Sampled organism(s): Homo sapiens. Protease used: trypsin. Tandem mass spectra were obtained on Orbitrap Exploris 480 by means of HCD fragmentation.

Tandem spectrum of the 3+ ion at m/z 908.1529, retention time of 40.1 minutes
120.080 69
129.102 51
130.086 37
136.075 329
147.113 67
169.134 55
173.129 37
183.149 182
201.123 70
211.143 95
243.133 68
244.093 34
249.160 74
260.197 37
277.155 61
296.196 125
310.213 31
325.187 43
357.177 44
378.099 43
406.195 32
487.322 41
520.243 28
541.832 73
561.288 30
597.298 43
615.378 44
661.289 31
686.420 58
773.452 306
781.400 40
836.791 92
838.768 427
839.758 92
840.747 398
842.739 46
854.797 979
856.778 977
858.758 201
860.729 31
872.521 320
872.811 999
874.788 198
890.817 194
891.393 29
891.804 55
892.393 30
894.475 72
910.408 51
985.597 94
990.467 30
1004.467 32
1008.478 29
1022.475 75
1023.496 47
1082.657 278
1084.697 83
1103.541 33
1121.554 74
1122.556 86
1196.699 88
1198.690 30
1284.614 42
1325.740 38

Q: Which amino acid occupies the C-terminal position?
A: Lysine (K).

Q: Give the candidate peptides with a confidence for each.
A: LSLFADDM[+15.9949]IVYLENPIVSAQNLLK, secure

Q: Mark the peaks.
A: y1 = 147.113, y2 = 260.197, y4 = 487.322, y5 = 615.378, y6 = 686.420, y7 = 773.452, y8 = 872.521, y9 = 985.597, y10 = 1082.657, y10++ = 541.832, y11 = 1196.699, y12 = 1325.740, b2 = 201.123, b10 = 1121.554, b11 = 1284.614, y1-H2O = 129.102, y1-NH3 = 130.086, b3-H2O = 296.196, b8-H2O = 891.393, b9-H2O = 1004.467, b10-H2O = 1103.541, a2 = 173.129, internal PIV = 310.213, internal NPI = 325.187, internal LEN = 357.177, internal DDM[+15.9949] = 378.099, internal YLE = 406.195, internal YLEN = 520.243, imm F = 120.080, imm Y = 136.075, b8-H2O isotope = 892.393, b10 isotope = 1122.556

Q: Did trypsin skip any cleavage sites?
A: No missed cleavages.

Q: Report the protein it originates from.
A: LINE-1 retrotransposable element ORF2 protein (O00370), residues 697 to 720.

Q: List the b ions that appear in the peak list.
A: b2, b10 and b11.

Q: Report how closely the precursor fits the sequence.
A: Theoretical m/z = 908.1506, thus error = +2.6 ppm.